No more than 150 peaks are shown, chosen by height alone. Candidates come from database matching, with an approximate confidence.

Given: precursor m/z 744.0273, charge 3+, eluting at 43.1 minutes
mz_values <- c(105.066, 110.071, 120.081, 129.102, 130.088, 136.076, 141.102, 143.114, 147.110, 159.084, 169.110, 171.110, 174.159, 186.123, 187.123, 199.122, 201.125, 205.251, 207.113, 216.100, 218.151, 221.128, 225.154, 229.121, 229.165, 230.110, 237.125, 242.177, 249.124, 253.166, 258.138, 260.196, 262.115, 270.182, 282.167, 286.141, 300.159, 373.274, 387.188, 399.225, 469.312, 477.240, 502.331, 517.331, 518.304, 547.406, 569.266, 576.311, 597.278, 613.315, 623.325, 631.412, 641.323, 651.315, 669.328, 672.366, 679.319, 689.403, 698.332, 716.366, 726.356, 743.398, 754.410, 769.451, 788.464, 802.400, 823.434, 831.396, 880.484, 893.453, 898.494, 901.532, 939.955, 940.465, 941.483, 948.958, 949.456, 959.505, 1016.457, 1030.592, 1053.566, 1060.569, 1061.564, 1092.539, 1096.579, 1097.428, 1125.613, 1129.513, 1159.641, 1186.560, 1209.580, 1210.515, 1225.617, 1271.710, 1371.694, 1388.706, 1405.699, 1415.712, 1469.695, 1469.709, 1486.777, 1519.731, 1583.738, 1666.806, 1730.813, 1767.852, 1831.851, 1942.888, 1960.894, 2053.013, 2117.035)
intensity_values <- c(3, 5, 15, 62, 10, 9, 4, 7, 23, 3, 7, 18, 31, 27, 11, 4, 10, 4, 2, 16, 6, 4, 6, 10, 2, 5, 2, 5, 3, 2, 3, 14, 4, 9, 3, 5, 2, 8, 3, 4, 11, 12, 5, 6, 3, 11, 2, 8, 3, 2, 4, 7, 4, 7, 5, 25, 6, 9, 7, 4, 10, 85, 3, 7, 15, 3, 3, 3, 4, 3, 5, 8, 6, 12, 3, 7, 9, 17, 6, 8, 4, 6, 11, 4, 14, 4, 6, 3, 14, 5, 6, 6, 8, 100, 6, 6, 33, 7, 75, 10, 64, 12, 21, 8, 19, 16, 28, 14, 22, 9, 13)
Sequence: LGVETFNPM[Oxidation]EHGDDAVEILK (99%)
Mods: oxidation on M9; Monoisotopic mass: 2229.0623 Da; Error: -1.0 ppm; Matched intensity: 38%; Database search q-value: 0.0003; Observed mass: 2229.060 Da
Annotation:
y13+	1469.695
y1-H2O+	129.102
y13-CH4SO+	1405.699
y16+	1831.851
y1+	147.110
y17+	1960.894
y14+	1583.738
y15+	1730.813
b2+	171.110
y9+	959.505
y16-CH4SO+	1767.852
imm(F)	120.081
y17-H2O+	1942.888
y2+	260.196
y10+	1096.579
y14-CH4SO+	1519.731
y1-NH3+	130.088
y13-H2O++	726.356
b3+	270.182
y15-CH4SO+	1666.806
y11+	1225.617
y7-H2O+	769.451
imm(H)	110.071
y4+	502.331
GVE internal	286.141
b4+	399.225
y9-H2O+	941.483
GVET internal	387.188
y11++	613.315
Probably co-isolated: SQIEEIVLVGGSTR, charge 2, m/z 744.41; its peaks: y5+ 477.240, y6+ 576.311, y8+ 788.464, y10+ 1030.592, b11+ 1125.613

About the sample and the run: The peptides result from digestion with trypsin.